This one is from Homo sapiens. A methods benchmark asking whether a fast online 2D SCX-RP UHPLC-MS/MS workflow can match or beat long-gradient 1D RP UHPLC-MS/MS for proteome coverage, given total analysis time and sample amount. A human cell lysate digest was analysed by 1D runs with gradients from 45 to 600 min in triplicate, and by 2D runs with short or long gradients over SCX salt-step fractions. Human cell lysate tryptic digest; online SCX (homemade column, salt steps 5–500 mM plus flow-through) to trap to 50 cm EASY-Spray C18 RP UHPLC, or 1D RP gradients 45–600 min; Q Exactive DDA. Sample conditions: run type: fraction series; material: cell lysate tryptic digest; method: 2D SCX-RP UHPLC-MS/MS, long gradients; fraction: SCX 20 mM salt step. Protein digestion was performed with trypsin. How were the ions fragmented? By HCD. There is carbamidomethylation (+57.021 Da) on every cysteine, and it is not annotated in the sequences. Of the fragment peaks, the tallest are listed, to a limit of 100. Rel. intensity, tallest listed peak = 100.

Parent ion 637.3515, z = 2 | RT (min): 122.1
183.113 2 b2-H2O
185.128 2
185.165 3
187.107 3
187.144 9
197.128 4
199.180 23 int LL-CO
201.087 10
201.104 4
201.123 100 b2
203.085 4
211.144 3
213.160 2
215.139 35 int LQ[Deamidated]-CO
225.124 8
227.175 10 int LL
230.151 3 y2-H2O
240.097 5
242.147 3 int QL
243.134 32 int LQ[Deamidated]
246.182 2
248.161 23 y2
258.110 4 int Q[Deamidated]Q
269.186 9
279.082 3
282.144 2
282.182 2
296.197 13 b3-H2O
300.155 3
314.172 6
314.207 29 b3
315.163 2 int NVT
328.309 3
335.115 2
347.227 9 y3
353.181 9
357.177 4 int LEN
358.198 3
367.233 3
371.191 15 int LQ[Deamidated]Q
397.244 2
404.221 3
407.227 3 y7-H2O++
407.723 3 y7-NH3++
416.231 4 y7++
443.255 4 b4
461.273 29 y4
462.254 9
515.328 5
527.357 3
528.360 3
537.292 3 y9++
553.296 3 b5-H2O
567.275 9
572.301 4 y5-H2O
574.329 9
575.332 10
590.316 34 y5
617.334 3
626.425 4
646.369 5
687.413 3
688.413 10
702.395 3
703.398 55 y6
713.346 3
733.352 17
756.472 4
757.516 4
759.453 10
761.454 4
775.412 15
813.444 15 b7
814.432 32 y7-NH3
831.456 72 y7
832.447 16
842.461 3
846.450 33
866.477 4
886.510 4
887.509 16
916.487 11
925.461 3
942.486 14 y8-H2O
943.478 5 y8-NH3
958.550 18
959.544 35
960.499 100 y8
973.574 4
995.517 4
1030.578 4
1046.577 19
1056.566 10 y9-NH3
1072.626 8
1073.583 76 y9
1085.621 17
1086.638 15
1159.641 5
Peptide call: SLLQ[Deamidated]QLENVTK
Estimated probability: 0.98
Calculated monoisotopic mass: 1272.6925 Da; Precursor mass error: -3.2 ppm; Matched intensity: 63%; Protein match: E3 ubiquitin-protein ligase TRIM33 (TRIM33, Q9UPN9); Protein positions: 379-389; Species: Homo sapiens; Order not fixed by the main ion series: S1-L2, T10-K11